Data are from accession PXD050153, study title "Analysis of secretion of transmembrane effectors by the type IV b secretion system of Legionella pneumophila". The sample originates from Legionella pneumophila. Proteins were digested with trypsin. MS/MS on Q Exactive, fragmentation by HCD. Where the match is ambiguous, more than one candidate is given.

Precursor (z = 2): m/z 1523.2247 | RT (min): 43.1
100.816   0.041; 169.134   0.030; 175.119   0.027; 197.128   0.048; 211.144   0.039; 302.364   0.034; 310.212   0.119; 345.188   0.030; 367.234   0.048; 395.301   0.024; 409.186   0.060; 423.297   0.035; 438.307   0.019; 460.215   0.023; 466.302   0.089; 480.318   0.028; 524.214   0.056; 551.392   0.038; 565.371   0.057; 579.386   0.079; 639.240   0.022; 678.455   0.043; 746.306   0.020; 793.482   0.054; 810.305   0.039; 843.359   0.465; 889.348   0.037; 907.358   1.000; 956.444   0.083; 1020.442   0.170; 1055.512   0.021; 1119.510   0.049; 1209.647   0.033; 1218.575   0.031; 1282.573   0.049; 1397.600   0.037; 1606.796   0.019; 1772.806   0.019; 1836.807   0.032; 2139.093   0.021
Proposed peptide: IPVIGVVDTNNSPDNIDYVIPGNDDSM[Oxidation]R
Probability: 99%
Mods: oxidation on M27
Calculated monoisotopic mass: 3044.4397 Da
Intensity explained: 96%
Backbone bonds with an ion: 18 of 27
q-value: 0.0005
From protein: Small ribosomal subunit protein uS2 (rpsB, Q5ZUS8)
Position in protein: 181-208
Neutral mass: 3044.435 Da
Annotation: y8 = 907.358; y8-CH4SO = 843.359; y9 = 1020.442; b3 = 310.212; internal PVIGV = 466.302; y9-CH4SO = 956.444; b6 = 579.386; y3 = 409.186; internal PVIGVV = 565.371; y4 = 524.214; b8 = 793.482; y11 = 1282.573; y10 = 1119.510; internal PVIG = 367.234; internal PV = 197.128; b7 = 678.455; b2 = 211.144; y7 = 810.305; a6 = 551.392; y8-H2O = 889.348; y12 = 1397.600; b4 = 423.297; b12 = 1209.647; y16 = 1836.807; y11-CH4SO = 1218.575; y3-CH4SO = 345.188; internal PV-CO = 169.134; b5 = 480.318; y1 = 175.119; a4 = 395.301; y4-CH4SO = 460.215; y5 = 639.240; y10-CH4SO = 1055.512; b20 = 2139.093; y7-CH4SO = 746.306; y16-CH4SO = 1772.806